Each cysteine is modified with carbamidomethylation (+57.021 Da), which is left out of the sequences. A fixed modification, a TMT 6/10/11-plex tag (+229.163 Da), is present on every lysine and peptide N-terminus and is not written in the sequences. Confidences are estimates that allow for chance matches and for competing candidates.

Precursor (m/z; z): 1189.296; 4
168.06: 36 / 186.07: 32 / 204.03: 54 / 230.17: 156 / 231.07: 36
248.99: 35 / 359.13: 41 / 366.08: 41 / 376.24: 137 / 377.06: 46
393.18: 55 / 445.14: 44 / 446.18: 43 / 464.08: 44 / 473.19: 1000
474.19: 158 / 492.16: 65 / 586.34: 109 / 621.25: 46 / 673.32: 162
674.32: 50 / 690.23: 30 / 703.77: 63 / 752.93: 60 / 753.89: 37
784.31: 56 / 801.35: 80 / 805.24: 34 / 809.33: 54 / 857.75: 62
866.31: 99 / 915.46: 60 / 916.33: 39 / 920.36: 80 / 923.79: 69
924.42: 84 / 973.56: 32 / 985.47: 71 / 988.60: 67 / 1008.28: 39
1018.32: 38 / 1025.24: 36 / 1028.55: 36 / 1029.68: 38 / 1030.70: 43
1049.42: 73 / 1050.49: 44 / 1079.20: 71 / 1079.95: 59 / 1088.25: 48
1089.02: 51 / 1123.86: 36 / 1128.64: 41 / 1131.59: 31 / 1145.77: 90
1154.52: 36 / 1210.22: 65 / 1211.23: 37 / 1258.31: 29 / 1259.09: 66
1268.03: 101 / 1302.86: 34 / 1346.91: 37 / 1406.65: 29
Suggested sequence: YVES[+79.9663]DDEKPLDDETVNEDASNENSENDITM[+15.9949]QSLPK - 99%
Precursor neutral mass: 4753.155 Da
Labelled peaks: y1-NH3 (359.13), y1 (376.24), y1 13C (377.06), b1 (393.18), a2 (464.08), y2 (473.19), b2 (492.16), y3 (586.34), b3 (621.25), y4 (673.32), y4 13C (674.32), b4-H3PO4 (690.23), b8-H3PO4 2+ (703.77), y5-NH3 (784.31), y5 (801.35), b5-H3PO4 (805.24), b10 2+ (857.75), b11-H3PO4 2+ (866.31), b11 2+ (915.46), b6-H3PO4 (920.36), b12-H3PO4 2+ (924.42), b13-H3PO4 2+ (988.60), b6 (1018.32), b16-H3PO4 2+ (1145.77), b17-H3PO4 2+ (1210.22), b17 2+ (1259.09), b18-H3PO4 2+ (1268.03), b19-H3PO4 2+ (1302.86), b8-H3PO4 (1406.65)

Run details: Biological source: Homo sapiens. Conditions of this sample: material: liver biopsy; clinical group: chronic hepatitis C virus infection; treatment: before and after direct-acting antiviral therapy mixed in TMT plex. Data acquired on Orbitrap Fusion. Fragment masses are of low resolution, good to about 0.5 m/z.